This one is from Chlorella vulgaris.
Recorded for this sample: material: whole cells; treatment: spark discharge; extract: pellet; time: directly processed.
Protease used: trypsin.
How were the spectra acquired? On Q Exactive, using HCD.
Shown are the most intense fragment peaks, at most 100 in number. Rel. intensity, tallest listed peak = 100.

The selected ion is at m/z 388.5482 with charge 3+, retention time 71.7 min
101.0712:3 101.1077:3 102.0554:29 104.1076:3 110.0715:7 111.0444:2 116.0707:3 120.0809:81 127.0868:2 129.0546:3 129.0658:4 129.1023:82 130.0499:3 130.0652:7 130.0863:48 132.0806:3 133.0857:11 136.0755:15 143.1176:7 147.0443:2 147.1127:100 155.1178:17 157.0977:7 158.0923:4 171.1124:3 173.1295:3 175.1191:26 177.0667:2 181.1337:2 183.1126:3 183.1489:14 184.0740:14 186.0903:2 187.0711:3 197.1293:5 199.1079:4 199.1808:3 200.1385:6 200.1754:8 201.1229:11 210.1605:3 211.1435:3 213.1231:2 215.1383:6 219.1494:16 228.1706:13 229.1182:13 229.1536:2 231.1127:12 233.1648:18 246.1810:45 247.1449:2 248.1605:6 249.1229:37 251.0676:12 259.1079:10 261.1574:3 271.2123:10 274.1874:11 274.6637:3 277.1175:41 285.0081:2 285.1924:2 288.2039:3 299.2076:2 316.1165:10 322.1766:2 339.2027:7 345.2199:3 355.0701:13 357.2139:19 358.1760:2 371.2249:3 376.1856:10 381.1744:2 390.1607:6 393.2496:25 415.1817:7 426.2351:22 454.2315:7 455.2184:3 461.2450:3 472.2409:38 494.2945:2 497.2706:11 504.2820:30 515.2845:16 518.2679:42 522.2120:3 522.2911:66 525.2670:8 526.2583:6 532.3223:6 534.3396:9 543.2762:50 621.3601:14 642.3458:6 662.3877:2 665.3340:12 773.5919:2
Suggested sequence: KVEDAVEFVK, 99%
Mods: none; Molecular formula: C53H86N12O17; Monoisotopic mass: 1162.6234 Da; Precursor error: -0.5 ppm; Matched intensity: 71%; Cleavages seen: 9 of 9; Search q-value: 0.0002; Observed mass: 1162.623 Da
Peak annotations: 147.1127 y1 | 246.1810 y2 | 393.2496 y3 | 197.1293 y3^2 | 522.2911 y4 | 621.3601 y5 | 518.2679 y9^2 | 228.1706 b2 | 357.2139 b3 | 472.2409 b4 | 543.2762 b5 | 642.3458 b6 | 129.1023 y1-H2O | 130.0863 y1-NH3 | 229.1536 y2-NH3 | 504.2820 y4-H2O | 210.1605 b2-H2O | 211.1435 b2-NH3 | 339.2027 b3-H2O | 454.2315 b4-H2O | 455.2184 b4-NH3 | 525.2670 b5-H2O | 101.1077 a1 | 200.1754 a2 | 515.2845 a5 | 143.1176 int(AV-CO) | 171.1124 int(AV) | 187.0711 int(DA) | 201.1229 int(VE-CO) | 219.1494 int(FV-CO) | 229.1182 int(VE) | 247.1449 int(FV) | 249.1229 int(EF-CO) | 259.1079 int(EF-H2O) | 277.1175 int(EF) | 316.1165 int(EDA) | 358.1760 int(VEF-H2O) | 376.1856 int(VEF) | 415.1817 int(VEDA) | 102.0554 E immonium | 120.0809 F immonium